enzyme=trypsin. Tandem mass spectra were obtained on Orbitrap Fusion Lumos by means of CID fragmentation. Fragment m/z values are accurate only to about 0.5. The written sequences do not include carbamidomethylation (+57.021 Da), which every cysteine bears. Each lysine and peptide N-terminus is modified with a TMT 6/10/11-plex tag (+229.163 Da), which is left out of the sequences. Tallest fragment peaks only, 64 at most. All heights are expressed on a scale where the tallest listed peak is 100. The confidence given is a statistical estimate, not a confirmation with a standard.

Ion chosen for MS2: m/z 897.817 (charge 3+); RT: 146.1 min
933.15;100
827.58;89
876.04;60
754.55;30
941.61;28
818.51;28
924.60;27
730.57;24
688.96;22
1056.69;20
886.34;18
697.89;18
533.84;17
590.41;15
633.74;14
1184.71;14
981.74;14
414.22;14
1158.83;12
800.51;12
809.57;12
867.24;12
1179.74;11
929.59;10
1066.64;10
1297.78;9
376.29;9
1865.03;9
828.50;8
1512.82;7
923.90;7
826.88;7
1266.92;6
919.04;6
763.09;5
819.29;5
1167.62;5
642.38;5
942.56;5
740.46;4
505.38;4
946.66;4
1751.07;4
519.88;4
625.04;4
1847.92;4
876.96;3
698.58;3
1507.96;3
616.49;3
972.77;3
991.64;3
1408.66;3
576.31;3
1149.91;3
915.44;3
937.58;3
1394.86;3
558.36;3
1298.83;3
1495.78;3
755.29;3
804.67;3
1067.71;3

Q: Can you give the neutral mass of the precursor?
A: 2690.429 Da, i.e. (m/z − 1.00728) × 3.

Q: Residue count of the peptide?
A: It contains 19 residues.

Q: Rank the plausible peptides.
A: {"LSQLEEHLSQLQDNPPQEK": 0.99}

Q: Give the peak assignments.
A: 376.29 [y1] | 414.22 [y5++] | 505.38 [y2] | 533.84 [b7++] | 558.36 [b3] | 590.41 [b8++] | 616.49 [y3-NH3] | 625.04 [b9-H2O++] | 633.74 [b9++] | 688.96 [b10-H2O++] | 697.89 [b10++] | 730.57 [y4] | 754.55 [b11++] | 800.51 [b5] | 804.67 [y12-H2O++] | 809.57 [y5-H2O or b12-H2O++] | 818.51 [b12++] | 827.58 [y5] | 828.50 [y5 isotope] | 867.24 [b13-H2O++] | 876.04 [b13++] | 929.59 [b6] | 933.15 [b14++] | 937.58 [y14-H2O++] | 941.61 [y6] | 942.56 [y6 isotope] | 946.66 [y14++] | 972.77 [b15-H2O++] | 981.74 [b15++] | 1056.69 [y7] | 1066.64 [b7] | 1158.83 [b18++] | 1167.62 [y8-NH3] | 1179.74 [b8] | 1184.71 [y8] | 1266.92 [b9] | 1297.78 [y9] | 1298.83 [y9 isotope] | 1394.86 [b10] | 1507.96 [b11] | 1512.82 [y11] | 1751.07 [b13] | 1865.03 [b14]

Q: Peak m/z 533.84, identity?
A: The ion b7++ gives the peak at m/z 533.84; it corresponds to the first 7 residues (LSQLEEH), charge 2+.